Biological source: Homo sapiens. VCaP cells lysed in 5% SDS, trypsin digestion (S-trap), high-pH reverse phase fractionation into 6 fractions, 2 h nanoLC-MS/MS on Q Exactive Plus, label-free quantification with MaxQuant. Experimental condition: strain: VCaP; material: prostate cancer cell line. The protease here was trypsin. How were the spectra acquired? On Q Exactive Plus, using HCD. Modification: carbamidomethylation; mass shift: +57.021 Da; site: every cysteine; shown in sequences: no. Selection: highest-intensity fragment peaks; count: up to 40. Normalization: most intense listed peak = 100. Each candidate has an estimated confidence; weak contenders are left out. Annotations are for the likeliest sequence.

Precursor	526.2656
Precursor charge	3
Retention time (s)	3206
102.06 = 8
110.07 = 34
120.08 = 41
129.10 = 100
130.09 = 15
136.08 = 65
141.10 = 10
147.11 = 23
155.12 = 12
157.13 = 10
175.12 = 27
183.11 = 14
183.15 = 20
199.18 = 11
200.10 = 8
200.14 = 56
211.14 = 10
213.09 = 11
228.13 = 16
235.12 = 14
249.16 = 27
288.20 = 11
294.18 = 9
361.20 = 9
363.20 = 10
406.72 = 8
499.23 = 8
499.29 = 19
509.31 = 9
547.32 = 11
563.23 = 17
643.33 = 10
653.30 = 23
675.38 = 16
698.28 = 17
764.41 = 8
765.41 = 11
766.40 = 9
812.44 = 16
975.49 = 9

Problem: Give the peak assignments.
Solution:
175.12	y1 +R
363.20	y3 +ST
547.32	y5 +AL
675.38	y6 +Q
812.44	y7 +H
406.72	y7²⁺
975.49	y8 +Y
228.13	b2 +NL
200.14	a2
110.07	imm. H
136.08	imm. Y

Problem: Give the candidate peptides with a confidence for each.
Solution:
1. NLLNM[+15.9949]YHQALSTR [very likely]

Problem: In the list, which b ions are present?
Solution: b2.

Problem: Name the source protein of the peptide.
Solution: Exocyst complex component 3 (EXOC3, O60645), residues 310 to 322.

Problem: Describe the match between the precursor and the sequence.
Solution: Since the calculated m/z is 526.2682, the error works out to -4.9 ppm.